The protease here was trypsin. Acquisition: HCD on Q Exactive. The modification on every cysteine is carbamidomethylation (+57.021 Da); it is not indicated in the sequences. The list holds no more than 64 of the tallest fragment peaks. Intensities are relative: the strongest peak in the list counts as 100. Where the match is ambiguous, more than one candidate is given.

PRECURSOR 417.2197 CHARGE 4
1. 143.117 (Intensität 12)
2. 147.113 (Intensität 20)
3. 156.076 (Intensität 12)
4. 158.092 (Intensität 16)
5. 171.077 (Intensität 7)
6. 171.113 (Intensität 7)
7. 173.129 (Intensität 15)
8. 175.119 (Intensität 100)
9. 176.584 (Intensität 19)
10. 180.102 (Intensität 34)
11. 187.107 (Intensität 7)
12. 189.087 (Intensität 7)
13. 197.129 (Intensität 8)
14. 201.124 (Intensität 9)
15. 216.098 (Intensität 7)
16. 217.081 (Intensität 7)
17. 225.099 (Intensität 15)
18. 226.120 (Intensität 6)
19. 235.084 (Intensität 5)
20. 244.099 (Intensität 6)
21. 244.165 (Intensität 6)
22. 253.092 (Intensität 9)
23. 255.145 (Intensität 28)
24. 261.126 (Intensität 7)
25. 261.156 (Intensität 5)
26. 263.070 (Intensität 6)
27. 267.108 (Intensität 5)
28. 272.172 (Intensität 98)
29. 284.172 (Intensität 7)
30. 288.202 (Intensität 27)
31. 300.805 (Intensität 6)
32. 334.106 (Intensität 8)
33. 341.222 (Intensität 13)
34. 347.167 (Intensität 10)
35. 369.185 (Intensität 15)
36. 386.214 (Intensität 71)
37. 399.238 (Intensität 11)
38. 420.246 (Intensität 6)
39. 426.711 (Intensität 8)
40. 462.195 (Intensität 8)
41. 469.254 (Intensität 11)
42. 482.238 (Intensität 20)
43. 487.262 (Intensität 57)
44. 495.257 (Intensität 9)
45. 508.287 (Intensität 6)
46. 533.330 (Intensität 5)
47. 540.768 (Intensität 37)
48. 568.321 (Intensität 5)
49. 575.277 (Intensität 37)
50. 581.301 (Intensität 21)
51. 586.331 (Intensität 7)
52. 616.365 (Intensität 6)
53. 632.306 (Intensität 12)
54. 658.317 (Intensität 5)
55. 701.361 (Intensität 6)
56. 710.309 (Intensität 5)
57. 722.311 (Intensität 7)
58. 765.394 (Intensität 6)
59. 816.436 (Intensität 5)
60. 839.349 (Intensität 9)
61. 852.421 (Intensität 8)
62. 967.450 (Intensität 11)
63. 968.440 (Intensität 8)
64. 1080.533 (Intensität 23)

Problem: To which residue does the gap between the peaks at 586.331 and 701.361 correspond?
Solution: Observed difference: 115.030. Matching residue: aspartate (D). Residue mass: 115.027.

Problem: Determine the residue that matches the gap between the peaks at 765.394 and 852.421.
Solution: The observed gap, 87.027, agrees with the residue mass of serine (S), 87.032.

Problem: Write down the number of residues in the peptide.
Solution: Length: 14 residues.

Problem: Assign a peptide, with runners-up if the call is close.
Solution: IKEHQESLDVTNPR - 0.99

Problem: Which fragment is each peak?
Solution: 175.119 -> y1, 272.172 -> y2, 386.214 -> y3, 487.262 -> y4, 540.768 -> b9^2, 255.145 -> y2-NH3, 1080.533 -> b9, 581.301 -> b10-H2O^2, 158.092 -> y1-NH3, 369.185 -> y3-NH3, 173.129 -> int(SL-CO), 469.254 -> y4-H2O, 201.124 -> int(SL), 852.421 -> b7, 426.711 -> b7^2, 189.087 -> int(ES-CO), 217.081 -> int(ES), 216.098 -> int(TN), 586.331 -> y5, 765.394 -> b6, 701.361 -> y6, 508.287 -> b4, 267.108 -> int(EH), 568.321 -> y5-H2O